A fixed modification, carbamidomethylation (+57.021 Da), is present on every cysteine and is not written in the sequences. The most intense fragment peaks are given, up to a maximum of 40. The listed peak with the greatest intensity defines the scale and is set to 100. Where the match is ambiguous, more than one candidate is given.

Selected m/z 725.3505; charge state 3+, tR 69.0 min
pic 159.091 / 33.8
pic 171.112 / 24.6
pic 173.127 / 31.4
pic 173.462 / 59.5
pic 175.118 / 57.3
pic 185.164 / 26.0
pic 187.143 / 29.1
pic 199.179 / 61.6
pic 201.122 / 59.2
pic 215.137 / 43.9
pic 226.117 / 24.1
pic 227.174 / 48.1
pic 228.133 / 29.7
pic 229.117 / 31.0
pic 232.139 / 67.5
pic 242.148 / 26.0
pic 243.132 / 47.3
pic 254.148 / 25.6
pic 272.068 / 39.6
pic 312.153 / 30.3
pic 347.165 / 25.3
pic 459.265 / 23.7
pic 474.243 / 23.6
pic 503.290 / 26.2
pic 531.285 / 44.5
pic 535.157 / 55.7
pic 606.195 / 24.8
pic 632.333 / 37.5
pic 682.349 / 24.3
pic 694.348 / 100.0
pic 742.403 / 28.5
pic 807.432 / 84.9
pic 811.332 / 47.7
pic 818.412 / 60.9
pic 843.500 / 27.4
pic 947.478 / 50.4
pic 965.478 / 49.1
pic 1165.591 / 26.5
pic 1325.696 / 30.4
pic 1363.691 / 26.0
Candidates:
1. KDEDWHPTSIFWELTNR (high)
Formula: C99H140N26O30; Backbone bonds with an ion: 7 of 16; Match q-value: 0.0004; Measured neutral mass: 2173.030 Da; Order taken from the database: K1-H6, P7-T8, S9-I10, L14-N16
Peak assignments: y1 = 175.12 | y4 = 503.29 | y5 = 632.33 | y6 = 818.41 | y7 = 965.48 | y9 = 1165.59 | y11 = 1363.69 | y11++ = 682.35 | b6 = 811.33 | b2-H2O = 226.12 | immonium W = 159.09

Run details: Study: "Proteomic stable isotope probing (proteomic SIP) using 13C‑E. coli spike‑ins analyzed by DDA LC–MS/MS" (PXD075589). Conditions of this sample: organism: mouse gut microbiome with Escherichia coli spike-in; material: feces peptides spiked with E. coli peptides; treatment: 13C-labeled E. coli peptide spike-in; dose: 50 atom% 13C. The protease used was trypsin. Measured on Orbitrap Fusion (HCD).